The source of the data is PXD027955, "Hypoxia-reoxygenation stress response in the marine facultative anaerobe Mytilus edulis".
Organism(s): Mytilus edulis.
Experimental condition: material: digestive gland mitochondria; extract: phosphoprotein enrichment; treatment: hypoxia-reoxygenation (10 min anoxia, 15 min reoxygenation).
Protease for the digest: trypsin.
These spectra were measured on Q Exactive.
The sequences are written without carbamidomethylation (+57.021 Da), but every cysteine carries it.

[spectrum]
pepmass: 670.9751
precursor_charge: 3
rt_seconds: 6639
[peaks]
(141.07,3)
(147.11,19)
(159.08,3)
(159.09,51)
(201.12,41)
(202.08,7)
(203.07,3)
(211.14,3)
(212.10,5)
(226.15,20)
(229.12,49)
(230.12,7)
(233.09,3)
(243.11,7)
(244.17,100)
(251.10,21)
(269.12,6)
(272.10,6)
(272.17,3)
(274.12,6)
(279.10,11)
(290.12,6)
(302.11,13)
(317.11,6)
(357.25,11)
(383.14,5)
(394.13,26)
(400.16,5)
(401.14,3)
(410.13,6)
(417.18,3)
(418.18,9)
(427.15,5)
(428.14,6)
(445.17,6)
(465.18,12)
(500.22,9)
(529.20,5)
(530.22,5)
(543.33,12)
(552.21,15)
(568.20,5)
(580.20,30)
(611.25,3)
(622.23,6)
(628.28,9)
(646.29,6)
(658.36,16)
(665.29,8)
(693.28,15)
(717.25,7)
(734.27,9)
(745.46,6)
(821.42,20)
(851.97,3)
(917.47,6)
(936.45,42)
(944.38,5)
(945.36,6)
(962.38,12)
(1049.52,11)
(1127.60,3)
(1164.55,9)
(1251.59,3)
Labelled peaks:
* 147.11 = y1 +K
* 244.17 = y2 +P
* 357.25 = y3 +I
* 543.33 = y4 +W
* 658.36 = y5 +D
* 821.42 = y6 +Y
* 936.45 = y7 +D
* 1049.52 = y8 +I
* 1164.55 = y9 +D
* 1251.59 = y10 +S
* 229.12 = b2 +VE
* 417.18 = b4 +MG
* 646.29 = b6 +TQ
* 962.38 = b9 +NSD
* 226.15 = y2-18
* 500.22 = b5-18
* 628.28 = b6-18
* 944.38 = b9-18
* 945.36 = b9-17
* 201.12 = a2
* 665.29 = prec-17^3
* 141.07 = internal GT-18
* 159.08 = internal GT
* 202.08 = internal NS
* 203.07 = internal SD
* 211.14 = internal IP
* 243.11 = internal QN
* 251.10 = internal DY-28
* 272.10 = internal MGT-18
* 274.12 = internal DW-28
* 279.10 = internal DY
* 290.12 = internal MGT
* 302.11 = internal DW
* 317.11 = internal NSD
* 394.13 = internal DYD
* 418.18 = internal MGTQ
* 445.17 = internal QNSD
* 465.18 = internal YDW
* 580.20 = internal DYDW
* 159.09 = Imm-W
Likeliest peptide: VEMGTQNSDIDYDWIPK, very high, 99%
Mods: none
Calculated monoisotopic mass: 2009.9041 Da
Error: -0.3 ppm
Cleavages seen: 13 of 16
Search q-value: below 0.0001
Protein match: Translocon-associated protein subunit alpha (MEDL_60177, A0A8S3V1R7)
Position in protein: 230-246
Neutral mass: 2009.903 Da